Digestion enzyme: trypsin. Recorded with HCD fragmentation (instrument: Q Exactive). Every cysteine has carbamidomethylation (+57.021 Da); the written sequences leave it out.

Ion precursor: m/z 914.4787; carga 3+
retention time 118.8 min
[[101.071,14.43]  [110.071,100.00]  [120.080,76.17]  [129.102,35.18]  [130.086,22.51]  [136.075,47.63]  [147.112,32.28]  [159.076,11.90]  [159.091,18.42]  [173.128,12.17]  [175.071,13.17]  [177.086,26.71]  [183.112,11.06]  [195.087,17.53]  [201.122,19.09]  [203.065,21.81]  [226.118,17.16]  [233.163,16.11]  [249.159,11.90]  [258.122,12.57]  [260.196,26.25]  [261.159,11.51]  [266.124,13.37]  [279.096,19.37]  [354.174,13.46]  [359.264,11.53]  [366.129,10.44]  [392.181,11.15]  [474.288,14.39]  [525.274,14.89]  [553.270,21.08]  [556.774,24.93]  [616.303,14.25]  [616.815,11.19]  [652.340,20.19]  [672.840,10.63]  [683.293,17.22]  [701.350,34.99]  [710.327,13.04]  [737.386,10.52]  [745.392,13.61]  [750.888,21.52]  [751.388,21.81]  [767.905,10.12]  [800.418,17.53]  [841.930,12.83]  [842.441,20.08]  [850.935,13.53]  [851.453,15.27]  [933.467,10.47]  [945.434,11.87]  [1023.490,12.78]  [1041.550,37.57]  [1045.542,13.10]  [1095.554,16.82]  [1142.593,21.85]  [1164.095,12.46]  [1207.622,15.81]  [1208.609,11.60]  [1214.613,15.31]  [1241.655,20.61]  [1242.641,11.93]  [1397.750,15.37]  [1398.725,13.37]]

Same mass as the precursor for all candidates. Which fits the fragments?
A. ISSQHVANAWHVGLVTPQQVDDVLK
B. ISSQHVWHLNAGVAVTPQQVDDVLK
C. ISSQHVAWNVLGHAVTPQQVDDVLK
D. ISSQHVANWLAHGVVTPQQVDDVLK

ISSQHVANWLAHGVVTPQQVDDVLK, labeled D. b and y ions matched in the spectrum: 15 for A, 14 for B, 15 for C and 20 for D.

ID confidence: very strong
Peak labels:
m/z 110.071: Imm-H
m/z 1041.550: y9
m/z 129.102: y1-H2O
m/z 701.350: b13++
m/z 147.112: y1
m/z 260.196: y2
m/z 130.086: y1-NH3
m/z 1142.593: y10
m/z 751.388: b14++ iso1
m/z 750.888: b14++
m/z 553.270: b5
m/z 1241.655: y11
m/z 652.340: b6
m/z 842.441: b16-NH3++
m/z 201.122: b2
m/z 159.091: Imm-W
m/z 195.087: int. HG
m/z 800.418: b15++
m/z 683.293: int. PQQVDD
m/z 226.118: int. PQ
m/z 1207.622: b11
m/z 1397.750: y13
m/z 851.453: y16-NH3++
m/z 525.274: a5
m/z 101.071: Imm-Q
m/z 474.288: y4
m/z 850.935: b16++
m/z 354.174: int. PQQ
m/z 266.124: int. QH
m/z 175.071: int. SS
m/z 1045.542: y19++
m/z 841.930: b16-H2O++
m/z 1023.490: b9
m/z 173.128: a2
m/z 359.264: y3
m/z 183.112: b2-H2O
m/z 672.840: b12++
m/z 767.905: y14++